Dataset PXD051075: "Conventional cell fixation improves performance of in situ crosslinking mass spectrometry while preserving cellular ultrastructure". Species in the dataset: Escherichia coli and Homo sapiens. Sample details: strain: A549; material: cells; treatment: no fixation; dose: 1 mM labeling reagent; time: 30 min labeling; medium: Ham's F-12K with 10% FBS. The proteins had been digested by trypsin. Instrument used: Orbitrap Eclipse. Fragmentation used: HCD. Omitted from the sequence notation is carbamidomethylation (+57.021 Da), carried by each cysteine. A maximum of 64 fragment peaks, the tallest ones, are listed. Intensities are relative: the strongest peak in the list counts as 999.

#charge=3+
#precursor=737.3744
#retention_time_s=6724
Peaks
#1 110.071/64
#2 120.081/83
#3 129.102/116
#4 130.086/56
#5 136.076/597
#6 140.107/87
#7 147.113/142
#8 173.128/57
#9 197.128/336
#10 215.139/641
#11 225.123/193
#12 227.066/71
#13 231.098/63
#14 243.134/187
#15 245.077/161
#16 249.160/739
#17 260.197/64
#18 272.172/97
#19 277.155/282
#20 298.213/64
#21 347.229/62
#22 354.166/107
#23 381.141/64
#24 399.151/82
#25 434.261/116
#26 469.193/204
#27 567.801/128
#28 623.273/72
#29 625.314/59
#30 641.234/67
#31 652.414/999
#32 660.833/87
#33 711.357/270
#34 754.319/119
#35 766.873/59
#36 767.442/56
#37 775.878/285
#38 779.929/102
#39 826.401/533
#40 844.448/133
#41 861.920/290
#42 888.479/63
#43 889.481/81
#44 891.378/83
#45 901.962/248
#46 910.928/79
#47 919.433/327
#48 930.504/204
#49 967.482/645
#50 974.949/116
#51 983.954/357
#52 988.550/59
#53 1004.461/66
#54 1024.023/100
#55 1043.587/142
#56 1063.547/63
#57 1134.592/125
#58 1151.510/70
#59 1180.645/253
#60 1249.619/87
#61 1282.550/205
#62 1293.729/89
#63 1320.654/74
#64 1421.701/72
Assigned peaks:
272.172: y2 +PR
652.414: y5 +PK(prop)V
767.442: y6 +D
930.504: y7 +Y
1043.587: y8 +I
1180.645: y9 +H
1293.729: y10 +L
779.929: y13 2+ +GAH
844.448: y14 2+ +E
901.962: y15 2+ +D
967.482: y16 2+ +M
1024.023: y17 2+ +L
277.155: b2 +YL
249.160: a2
197.128: int. VP
227.066: int. DE-H2O
245.077: int. DE
110.071: imm. H
136.076: imm. Y
Sequence: YLMDEGAHLHIYDPK(prop)VPR (moderate)